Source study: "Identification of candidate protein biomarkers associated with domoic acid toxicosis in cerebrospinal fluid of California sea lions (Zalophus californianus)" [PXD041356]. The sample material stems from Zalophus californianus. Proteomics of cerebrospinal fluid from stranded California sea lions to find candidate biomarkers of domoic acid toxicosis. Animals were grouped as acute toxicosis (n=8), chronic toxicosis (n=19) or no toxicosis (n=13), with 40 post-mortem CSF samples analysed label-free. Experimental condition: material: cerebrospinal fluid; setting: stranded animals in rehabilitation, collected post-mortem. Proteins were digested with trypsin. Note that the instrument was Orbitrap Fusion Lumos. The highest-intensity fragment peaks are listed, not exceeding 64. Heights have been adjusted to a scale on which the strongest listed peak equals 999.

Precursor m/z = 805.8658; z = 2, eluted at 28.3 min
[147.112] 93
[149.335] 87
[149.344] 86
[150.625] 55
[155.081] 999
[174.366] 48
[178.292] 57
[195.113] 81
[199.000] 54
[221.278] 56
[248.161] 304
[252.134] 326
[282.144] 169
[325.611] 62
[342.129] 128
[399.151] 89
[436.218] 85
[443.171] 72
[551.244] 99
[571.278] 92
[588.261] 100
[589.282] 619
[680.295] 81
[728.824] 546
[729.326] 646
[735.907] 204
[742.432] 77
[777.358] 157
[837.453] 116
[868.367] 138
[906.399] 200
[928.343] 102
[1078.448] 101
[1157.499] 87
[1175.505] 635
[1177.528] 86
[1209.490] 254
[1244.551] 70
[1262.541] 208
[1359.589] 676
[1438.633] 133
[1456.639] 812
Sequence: GPPPSPGDESTPEDTK
Match confidence: 99%
Elemental formula: C67H103N17O29
Calculated mass: 1609.7108 Da
Precursor mass error: +3.9 ppm
Matched intensity: 82%
Backbone bonds with an ion: 10 of 15
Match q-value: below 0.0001
Source protein: Membrane cofactor protein-like isoform X1 (LOC113933204, A0A6P9EXX2)
Taxon: Zalophus californianus
Neutral mass: 1609.717 Da
Residues whose order the peaks leave open: G1-P2, G7-D8, S10-T11, P12-D14
Matched peaks:
m/z 147.112: y1
m/z 155.081: b2
m/z 195.113: internal PP
m/z 248.161: y2
m/z 252.134: b3
m/z 282.144: internal PPS
m/z 342.129: internal PED
m/z 399.151: internal PGDE
m/z 436.218: b5
m/z 551.244: internal PPSPGD
m/z 571.278: y5-H2O
m/z 588.261: y11++
m/z 589.282: y5
m/z 680.295: y13++
m/z 728.824: y14++
m/z 729.326: y14++ iso1
m/z 777.358: y7
m/z 906.399: y8
m/z 1078.448: y10
m/z 1157.499: y11-H2O
m/z 1175.505: y11
m/z 1262.541: y12
m/z 1359.589: y13
m/z 1438.633: y14-H2O
m/z 1456.639: y14